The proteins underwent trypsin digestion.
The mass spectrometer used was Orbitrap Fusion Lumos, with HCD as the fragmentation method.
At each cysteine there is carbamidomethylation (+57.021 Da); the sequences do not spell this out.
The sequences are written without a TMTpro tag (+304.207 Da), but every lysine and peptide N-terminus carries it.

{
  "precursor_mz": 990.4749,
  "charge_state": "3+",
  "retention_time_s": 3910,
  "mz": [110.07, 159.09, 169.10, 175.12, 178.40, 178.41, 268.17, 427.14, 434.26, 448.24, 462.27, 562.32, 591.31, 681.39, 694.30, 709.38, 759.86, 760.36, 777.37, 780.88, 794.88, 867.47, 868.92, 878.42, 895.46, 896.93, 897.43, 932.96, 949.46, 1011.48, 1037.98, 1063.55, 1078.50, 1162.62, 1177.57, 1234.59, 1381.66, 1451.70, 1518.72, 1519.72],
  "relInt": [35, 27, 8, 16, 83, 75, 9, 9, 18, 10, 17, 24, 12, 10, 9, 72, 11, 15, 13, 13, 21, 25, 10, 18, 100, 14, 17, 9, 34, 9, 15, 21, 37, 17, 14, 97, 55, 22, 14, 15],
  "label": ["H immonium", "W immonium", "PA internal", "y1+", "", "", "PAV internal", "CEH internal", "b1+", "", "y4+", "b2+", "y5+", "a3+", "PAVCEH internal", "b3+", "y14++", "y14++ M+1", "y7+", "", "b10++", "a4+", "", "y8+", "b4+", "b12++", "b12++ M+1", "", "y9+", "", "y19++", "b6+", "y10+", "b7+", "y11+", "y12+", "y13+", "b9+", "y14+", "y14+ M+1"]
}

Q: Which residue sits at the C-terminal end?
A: Arginine, R.

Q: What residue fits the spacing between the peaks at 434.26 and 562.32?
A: The observed gap, 128.06, agrees with the residue mass of glutamine (Q), 128.06.

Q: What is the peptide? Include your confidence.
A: EQFWPAVCEHFGVEATGEESSIR
Match probability: 99%
Alternatives: nothing close

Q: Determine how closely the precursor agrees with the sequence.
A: Theoretical m/z 990.4735; mass error +1.4 ppm.